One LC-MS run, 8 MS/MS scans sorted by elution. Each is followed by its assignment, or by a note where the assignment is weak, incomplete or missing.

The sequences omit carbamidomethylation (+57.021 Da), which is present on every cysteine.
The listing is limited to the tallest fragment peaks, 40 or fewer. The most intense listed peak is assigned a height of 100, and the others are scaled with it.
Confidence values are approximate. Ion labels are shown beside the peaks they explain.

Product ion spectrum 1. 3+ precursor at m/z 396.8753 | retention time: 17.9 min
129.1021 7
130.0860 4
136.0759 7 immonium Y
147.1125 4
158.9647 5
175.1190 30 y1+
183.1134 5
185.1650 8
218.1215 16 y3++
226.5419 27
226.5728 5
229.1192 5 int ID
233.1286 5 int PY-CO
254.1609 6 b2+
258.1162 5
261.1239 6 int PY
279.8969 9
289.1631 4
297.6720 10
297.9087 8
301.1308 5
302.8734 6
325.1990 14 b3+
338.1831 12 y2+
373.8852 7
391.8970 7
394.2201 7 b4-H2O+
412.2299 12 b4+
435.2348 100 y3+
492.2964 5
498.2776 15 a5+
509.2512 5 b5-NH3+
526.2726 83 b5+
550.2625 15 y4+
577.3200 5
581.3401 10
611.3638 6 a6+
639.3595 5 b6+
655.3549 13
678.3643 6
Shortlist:
1) RPASNIDPYR (prob. 99%)
Modifications: none | Elemental formula: C51H81N17O16 | Calculated monoisotopic mass: 1187.6047 Da | Precursor error: -0.5 ppm | Cleavages seen: 8 of 9

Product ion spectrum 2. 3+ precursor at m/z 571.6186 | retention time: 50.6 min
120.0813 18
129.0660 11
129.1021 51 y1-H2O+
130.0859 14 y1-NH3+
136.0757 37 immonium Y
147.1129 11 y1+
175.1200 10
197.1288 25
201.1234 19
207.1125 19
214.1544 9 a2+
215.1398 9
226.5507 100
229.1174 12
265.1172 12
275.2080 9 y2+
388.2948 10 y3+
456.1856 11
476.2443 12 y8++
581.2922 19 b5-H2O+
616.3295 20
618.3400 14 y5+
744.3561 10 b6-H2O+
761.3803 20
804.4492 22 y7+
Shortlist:
1) QIDLEYM[Oxidation]SVDDLKK (prob. 90%)
Modifications: oxidation on M7 | Elemental formula: C74H121N17O27S | Calculated monoisotopic mass: 1711.8339 Da | Precursor error: +0.1 ppm | Cleavages seen: 6 of 13

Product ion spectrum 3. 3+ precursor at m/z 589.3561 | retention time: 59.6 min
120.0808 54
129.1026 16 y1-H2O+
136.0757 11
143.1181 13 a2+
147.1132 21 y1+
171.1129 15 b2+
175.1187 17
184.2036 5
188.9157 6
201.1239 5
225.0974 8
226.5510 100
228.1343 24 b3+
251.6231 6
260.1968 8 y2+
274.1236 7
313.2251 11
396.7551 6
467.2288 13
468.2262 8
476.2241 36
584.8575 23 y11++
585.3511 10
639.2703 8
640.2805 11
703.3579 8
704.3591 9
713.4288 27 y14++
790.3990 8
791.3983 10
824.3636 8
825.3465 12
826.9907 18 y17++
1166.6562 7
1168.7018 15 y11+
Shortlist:
1) IGGIGTVPVGRVETGIIK (prob. 90%)
Modifications: none | Elemental formula: C79H140N22O23 | Calculated monoisotopic mass: 1765.0462 Da | Precursor error: +0.2 ppm | Cleavages seen: 7 of 17

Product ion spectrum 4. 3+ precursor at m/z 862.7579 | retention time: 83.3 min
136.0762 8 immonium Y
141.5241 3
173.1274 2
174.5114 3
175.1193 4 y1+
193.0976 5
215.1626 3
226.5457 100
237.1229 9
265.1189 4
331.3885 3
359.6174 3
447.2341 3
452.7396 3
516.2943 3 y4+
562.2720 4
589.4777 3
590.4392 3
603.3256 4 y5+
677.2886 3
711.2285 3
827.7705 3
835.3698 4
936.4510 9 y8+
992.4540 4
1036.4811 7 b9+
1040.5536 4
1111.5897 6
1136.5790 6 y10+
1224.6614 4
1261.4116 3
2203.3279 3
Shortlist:
1) YSRNDELGTPFGITVDFASVQNR (prob. 90%)
Modifications: none | Elemental formula: C113H172N32O38 | Calculated monoisotopic mass: 2585.2510 Da | Precursor error: +0.3 ppm | Cleavages seen: 6 of 22 | Protein match: glycine--tRNA ligase (FOMPIDRAFT_1112855, S8EPC4)

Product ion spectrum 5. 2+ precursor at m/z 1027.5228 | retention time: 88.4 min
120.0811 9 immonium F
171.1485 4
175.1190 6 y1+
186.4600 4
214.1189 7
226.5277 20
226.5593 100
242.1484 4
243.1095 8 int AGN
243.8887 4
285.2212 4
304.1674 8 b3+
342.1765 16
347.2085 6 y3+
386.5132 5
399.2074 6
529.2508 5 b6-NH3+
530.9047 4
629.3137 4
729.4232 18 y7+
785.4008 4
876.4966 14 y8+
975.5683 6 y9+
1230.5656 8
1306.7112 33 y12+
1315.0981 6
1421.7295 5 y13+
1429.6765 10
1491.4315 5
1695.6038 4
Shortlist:
1) VGFAGNSDPSFVFPTAIATR (prob. 90%)
Modifications: none | Elemental formula: C94H140N24O28 | Calculated monoisotopic mass: 2053.0269 Da | Precursor error: +2.0 ppm | Cleavages seen: 8 of 19

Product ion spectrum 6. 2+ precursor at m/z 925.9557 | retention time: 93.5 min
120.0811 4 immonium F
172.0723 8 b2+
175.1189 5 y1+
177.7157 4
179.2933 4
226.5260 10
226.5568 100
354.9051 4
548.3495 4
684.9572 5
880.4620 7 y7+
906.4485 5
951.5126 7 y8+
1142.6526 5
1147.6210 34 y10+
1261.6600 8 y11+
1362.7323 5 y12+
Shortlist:
1) GNETSTNPVASIFAWTR (prob. 90%)
Modifications: none | Elemental formula: C81H123N23O27 | Calculated monoisotopic mass: 1849.8959 Da | Precursor error: +0.5 ppm | Cleavages seen: 7 of 16

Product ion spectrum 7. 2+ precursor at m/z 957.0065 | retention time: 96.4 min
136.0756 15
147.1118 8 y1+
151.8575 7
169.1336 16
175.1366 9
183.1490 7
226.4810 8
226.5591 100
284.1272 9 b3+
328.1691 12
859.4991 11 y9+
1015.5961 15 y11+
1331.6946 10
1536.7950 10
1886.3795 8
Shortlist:
1) GEPVTADDIGVGGALAVLMK (prob. 60%)

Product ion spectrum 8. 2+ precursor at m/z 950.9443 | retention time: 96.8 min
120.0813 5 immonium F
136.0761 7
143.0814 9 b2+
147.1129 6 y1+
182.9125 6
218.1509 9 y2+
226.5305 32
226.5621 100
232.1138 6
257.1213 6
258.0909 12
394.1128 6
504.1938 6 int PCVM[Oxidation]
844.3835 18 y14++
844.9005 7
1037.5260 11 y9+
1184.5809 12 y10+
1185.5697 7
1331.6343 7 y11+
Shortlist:
1) AAAPCVM[Oxidation]FFDELDSIAK (prob. 90%)
Modifications: oxidation on M7 | Elemental formula: C84H129N19O27S2 | Calculated monoisotopic mass: 1899.8747 Da | Precursor error: -0.3 ppm | Cleavages seen: 7 of 16

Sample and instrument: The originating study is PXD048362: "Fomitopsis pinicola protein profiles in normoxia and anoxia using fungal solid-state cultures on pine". Sample: Fomitopsis pinicola. Protein digestion was performed with trypsin. The experiment used Orbitrap Exploris 480 as its mass spectrometer.